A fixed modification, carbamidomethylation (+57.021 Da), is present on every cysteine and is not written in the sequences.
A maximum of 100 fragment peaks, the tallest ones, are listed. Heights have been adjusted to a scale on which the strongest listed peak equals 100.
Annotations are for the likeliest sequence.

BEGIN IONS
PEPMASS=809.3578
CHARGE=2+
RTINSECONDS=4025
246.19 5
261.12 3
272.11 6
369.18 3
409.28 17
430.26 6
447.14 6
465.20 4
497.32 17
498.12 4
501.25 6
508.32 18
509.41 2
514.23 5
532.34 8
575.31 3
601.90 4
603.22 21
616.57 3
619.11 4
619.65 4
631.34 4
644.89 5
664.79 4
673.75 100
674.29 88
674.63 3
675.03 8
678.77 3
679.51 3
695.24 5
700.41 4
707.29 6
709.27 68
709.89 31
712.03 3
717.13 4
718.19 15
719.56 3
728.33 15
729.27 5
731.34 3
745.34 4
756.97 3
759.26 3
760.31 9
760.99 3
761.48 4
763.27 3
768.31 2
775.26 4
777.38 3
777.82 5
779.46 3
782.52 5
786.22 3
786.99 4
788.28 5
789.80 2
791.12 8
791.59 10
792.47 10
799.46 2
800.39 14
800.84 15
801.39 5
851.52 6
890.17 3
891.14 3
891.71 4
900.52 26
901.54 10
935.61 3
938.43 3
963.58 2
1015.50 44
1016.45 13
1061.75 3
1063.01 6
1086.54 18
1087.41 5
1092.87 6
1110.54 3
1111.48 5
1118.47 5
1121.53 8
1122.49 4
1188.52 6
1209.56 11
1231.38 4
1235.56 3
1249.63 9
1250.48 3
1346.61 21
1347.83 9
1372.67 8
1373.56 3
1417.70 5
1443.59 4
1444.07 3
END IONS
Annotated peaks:
mz,ion
246.19,y2
409.28,y3
508.32,y4
728.33,y6
900.52,y8
1015.50,y9
1086.54,y10
1249.63,y11
1346.61,y12
673.75,y12++
1417.70,y13
709.27,y13++
272.11,b3
369.18,b4
532.34,b5
603.22,b6
1110.54,b11
1209.56,b12
1372.67,b13
1443.59,b14
514.23,b5-H2O
575.31,a6
800.39,prec-H2O++
509.41,y4 M+1
729.27,y6 M+1
901.54,y8 M+1
1016.45,y9 M+1
1087.41,y10 M+1
1250.48,y11 M+1
1373.56,b13 M+1
Assignment: AEAPYADGDGYVYAR
Assignment confidence: 0.99
Not ruled out: none in contention
Formula: C72H100N18O25
Precursor error: -6.0 ppm
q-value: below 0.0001
Order not shown by the fragments: A1-E2, G8-D9, G10-Y11

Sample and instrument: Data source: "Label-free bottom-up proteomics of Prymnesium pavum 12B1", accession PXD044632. The sample was sourced from Prymnesium parvum. Sample conditions: strain: 12B1; material: lyophilized cell pellet; extract: tryptic peptides (urea/SDS lysate). Proteins were subjected to digestion with trypsin. The instrument was Orbitrap Fusion, and the fragmentation method was CID. The fragment scans are low resolution (about ±0.5 m/z).